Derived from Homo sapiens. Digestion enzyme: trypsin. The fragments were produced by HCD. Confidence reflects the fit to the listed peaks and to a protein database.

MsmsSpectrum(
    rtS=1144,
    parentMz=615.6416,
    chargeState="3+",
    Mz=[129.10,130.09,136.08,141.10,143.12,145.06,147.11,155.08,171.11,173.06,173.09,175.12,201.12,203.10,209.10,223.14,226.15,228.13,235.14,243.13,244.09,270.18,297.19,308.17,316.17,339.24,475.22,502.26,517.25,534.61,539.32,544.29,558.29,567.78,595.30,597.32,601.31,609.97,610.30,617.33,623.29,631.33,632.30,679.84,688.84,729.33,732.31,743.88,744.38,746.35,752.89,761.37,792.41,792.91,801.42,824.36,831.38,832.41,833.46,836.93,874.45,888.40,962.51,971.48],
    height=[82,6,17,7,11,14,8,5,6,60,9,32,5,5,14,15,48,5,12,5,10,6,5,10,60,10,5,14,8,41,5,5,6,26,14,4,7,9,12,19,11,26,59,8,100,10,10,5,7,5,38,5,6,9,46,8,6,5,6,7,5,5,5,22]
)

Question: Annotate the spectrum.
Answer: 175.12 -> y1 +R, 223.14 -> y3++ +NR, 631.33 -> y5 +GE, 316.17 -> y5++, 746.35 -> y6 +D, 517.25 -> y9++ +SSL, 567.78 -> y10++ +T, 632.30 -> y11++ +E, 688.84 -> y12++ +I, 752.89 -> y13++ +K, 502.26 -> y13+++, 801.42 -> y14++ +P, 534.61 -> y14+++, 836.93 -> y15++ +A, 558.29 -> y15+++, 173.06 -> b1 +[Carbamyl]-E, 244.09 -> b2 +A, 729.33 -> y6-NH3, 623.29 -> y11-H2O++, 679.84 -> y12-H2O++, 743.88 -> y13-H2O++, 744.38 -> y13-NH3++, 792.41 -> y14-H2O++, 792.91 -> y14-NH3++, 145.06 -> a1, 609.97 -> prec-NH3+++, 201.12 -> int. SL, 226.15 -> int. PK, 243.13 -> int. IE, 297.19 -> int. APK, 339.24 -> int. PKI, 610.30 -> prec-NH3+++ iso1

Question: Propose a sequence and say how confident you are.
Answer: [Carbamyl]-EAPKIETSSLDGENRR (very high, 99%)